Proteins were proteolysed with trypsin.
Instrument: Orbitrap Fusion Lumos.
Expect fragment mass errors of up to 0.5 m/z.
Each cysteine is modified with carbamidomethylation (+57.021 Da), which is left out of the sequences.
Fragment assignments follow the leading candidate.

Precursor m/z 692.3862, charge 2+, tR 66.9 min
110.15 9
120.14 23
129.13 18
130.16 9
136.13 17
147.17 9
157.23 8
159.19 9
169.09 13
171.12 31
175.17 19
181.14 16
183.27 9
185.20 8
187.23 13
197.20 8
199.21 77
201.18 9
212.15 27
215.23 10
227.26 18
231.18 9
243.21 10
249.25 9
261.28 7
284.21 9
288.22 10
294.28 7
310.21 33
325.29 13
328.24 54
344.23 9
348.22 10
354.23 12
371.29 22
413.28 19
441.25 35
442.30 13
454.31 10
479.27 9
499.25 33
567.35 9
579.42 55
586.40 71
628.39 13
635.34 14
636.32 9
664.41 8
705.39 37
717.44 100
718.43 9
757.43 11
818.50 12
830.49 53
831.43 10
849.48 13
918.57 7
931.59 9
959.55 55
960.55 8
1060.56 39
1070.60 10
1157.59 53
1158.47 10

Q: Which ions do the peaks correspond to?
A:
175.17	y1
371.29	y3
442.30	y4
499.25	y5
586.40	y6
717.44	y7
830.49	y8
959.55	y9
1060.56	y10
1157.59	y11
579.42	y11²⁺
227.26	b2
157.23	y1-H2O
354.23	y3-NH3
199.21	a2
718.43	y7+i
831.43	y8+i
960.55	y9+i
1158.47	y11+i

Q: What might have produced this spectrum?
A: LLPTEIMSGAPVR
Confidence in the match: 0.99

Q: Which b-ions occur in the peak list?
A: b2.

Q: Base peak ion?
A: The m/z 717.44 peak is y7, meaning the last 7 residues (MSGAPVR), charge 1+.